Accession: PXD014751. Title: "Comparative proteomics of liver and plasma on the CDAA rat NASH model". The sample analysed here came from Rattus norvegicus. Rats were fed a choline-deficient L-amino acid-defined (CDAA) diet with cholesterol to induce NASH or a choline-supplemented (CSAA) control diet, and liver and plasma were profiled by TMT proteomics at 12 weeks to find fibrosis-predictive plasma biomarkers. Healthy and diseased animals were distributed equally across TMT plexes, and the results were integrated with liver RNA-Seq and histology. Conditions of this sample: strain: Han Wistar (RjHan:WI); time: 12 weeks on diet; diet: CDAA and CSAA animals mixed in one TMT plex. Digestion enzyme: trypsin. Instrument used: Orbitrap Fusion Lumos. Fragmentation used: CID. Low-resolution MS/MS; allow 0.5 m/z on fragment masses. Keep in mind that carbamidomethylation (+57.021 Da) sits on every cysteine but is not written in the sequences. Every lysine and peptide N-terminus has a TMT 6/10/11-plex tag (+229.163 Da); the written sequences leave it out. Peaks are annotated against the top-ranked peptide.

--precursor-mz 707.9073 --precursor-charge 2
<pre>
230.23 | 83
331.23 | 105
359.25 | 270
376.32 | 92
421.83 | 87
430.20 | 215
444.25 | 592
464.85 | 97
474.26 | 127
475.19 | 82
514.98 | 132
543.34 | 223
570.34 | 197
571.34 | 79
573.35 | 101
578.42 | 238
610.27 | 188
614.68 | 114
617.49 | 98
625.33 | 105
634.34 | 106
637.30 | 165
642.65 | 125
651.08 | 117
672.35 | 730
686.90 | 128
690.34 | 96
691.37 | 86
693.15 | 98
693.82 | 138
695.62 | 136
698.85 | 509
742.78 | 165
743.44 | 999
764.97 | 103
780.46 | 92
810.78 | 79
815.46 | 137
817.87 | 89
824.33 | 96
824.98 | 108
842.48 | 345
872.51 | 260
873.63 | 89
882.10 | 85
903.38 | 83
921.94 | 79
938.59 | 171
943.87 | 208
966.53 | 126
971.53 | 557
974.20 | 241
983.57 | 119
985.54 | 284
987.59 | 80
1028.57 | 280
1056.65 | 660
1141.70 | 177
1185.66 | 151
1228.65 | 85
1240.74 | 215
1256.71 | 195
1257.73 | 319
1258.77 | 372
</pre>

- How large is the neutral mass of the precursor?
  With 1.00728 as the proton mass, (m/z − 1.00728) × 2 = 1413.800 Da.

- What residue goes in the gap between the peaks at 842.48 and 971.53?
  Gap 129.05: glutamate (E), residue mass 129.04.

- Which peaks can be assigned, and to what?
  y4 444.25 | y5 573.35 | y7 743.44 | y8 872.51 | y9 985.54 | y10 1056.65 | b1 359.25 | b2 430.20 | b3 543.34 | b6 842.48 | b7 971.53 | b8 1028.57 | b9 1141.70 | b10 1240.74 | a1 331.23 | b4 or y6 672.35 | prec-H2O++ 698.85 | y8 isotope 873.63

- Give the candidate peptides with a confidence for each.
  - EALEAVEGLVR: 99%

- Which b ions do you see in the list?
  b1, b2, b3, b6, b7, b8, b9 and b10.

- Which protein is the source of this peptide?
  Cytoskeleton-associated protein 5 (Ckap5, A0A8I6ALB1), residues 298 to 308.

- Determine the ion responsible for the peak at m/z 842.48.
  m/z 842.48 is identified as b6, representing the first 6 residues (EALEAV), charge 1+.